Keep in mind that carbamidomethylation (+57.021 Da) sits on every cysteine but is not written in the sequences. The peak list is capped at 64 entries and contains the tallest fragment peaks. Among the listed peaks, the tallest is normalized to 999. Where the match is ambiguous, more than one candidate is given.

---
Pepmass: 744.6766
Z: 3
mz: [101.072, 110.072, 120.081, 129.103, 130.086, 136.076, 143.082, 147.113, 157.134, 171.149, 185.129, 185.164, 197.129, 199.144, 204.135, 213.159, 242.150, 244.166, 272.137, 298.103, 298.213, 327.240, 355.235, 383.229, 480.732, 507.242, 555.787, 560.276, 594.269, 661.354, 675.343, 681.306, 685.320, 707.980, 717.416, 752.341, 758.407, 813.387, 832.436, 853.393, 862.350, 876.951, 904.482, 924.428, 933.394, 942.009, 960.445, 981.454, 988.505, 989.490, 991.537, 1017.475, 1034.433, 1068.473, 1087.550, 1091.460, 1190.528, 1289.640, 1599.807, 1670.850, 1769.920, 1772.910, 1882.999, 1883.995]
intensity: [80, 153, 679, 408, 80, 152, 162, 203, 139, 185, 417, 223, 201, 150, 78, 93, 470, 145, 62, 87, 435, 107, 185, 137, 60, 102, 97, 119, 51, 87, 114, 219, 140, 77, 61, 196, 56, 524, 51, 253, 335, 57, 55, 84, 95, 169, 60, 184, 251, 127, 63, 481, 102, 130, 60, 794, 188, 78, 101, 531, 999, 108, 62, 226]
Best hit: RDPASSAQFGFSGATASSGESSK
Confidence: 0.99
Modified residues: none; Molecular formula: C92H142N28O37; Intensity explained: 32%; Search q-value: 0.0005; Stretches of unproven order: R1-D2, P3-A7, G19-S22
Fragment matches: {"147.113": "y1", "507.242": "y5", "594.269": "y6", "681.306": "y7", "752.341": "y8", "853.393": "y9", "924.428": "y10", "981.454": "y11", "1068.473": "y12", "272.137": "b2", "685.320": "b7", "813.387": "b8", "960.445": "b9", "480.732": "b9²⁺", "1017.475": "b10", "129.103": "y1-H2O", "130.086": "y1-NH3", "101.072": "immonium Q", "120.081": "immonium F"}

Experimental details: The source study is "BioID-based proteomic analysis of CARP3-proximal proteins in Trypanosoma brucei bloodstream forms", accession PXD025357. This sample is of Trypanosoma brucei origin. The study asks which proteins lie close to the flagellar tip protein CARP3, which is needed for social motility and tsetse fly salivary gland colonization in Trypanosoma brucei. Sample details: material: cells; time: bloodstream form. The digesting enzyme was trypsin. For these measurements the instrument was Q Exactive. Fragments with a clear isotope pattern were recalculated as singly charged ions.